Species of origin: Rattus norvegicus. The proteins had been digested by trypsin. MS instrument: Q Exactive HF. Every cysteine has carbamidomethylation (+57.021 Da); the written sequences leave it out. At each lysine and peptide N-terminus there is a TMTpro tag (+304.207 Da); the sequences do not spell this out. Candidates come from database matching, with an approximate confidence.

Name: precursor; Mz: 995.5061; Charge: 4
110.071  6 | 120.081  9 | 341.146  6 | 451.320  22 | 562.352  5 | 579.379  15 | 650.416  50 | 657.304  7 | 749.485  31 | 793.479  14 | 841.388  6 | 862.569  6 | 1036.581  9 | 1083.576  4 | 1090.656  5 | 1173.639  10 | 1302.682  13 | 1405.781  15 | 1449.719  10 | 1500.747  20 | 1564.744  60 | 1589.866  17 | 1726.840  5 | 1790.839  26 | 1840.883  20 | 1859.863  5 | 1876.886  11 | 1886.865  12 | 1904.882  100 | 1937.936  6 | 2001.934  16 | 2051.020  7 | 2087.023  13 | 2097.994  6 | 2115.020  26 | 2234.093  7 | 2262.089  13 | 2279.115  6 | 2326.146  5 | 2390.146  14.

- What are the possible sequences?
  FILDGWHEM(ox)DPENPLFQPSPSMNNLVAQK
Certainty: very strong, 99%

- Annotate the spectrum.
  110.07 (imm. H); 120.08 (imm. F); 341.15 (internal PEN); 451.32 (y1); 562.35 (y2-NH3); 579.38 (y2); 650.42 (y3); 657.30 (internal PSMNNL); 749.49 (y4); 793.48 (b4); 862.57 (y5); 1036.58 (b6); 1090.66 (y7); 1173.64 (b7); 1302.68 (b8); 1405.78 (y10); 1449.72 (b9); 1500.75 (b10-CH4SO); 1564.74 (b10); 1589.87 (y12); 1726.84 (b12-CH4SO); 1790.84 (b12); 1840.88 (b13-CH4SO); 1876.89 (a13); 1886.87 (b13-H2O); 1904.88 (b13); 1937.94 (b14-CH4SO); 2001.93 (b14); 2051.02 (b15-CH4SO); 2087.02 (a15); 2097.99 (b15-NH3); 2115.02 (b15); 2234.09 (a16); 2262.09 (b16); 2326.15 (b17-CH4SO); 2390.15 (b17)

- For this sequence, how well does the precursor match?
  The expected m/z is 995.5058, making the error +0.3 ppm.

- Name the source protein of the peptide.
  Hydroxyacyl-coenzyme A dehydrogenase, mitochondrial (Hadh, Q9WVK7), residues 272 to 300; the same sequence is also encoded elsewhere (other genes: 1).

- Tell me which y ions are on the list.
  y1, y2, y3, y4, y5, y7, y10 and y12.